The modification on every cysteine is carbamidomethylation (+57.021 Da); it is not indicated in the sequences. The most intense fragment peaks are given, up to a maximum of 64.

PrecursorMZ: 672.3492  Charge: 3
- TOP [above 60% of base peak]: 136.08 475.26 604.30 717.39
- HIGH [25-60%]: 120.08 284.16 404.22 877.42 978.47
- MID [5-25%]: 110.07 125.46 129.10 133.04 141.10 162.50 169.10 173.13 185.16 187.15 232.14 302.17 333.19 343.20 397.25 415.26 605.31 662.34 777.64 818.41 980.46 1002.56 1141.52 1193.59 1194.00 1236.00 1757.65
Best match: ISTILFGAAYTCLEAATGR
How sure: firm, 99%
Elemental formula: C89H143N23O28S; Calculated monoisotopic mass: 2014.0194 Da; Precursor mass error: +3.2 ppm; Share of listed intensity explained: 73%; Bond coverage: 11 of 18; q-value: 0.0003; From protein: Aminopeptidase B (Rnpep, Q8VCT3); Organism: Mus musculus; Stretches of unproven order: I1-T3, L5-A9, G18-R19
Fragment assignments: y2 = 232.14; y3 = 333.19; y4 = 404.22; y5 = 475.26; y6 = 604.30; y7 = 717.39; y8 = 877.42; y9 = 978.47; y10 = 1141.52; b3 = 302.17; b4 = 415.26; b3-H2O = 284.16; b4-H2O = 397.25; a2 = 173.13; immonium F = 120.08; immonium C(cam) = 133.04; immonium Y = 136.08

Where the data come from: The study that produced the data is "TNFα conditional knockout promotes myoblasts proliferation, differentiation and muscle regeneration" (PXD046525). The biological source of the sample is Mus musculus. Sample details: material: primary myoblasts; genotype: floxed control (Tnf flox); time: 2 days differentiation; extract: cytoplasmic protein fraction. enzyme=trypsin. Precursors were fragmented using HCD; instrument: Orbitrap Exploris 480.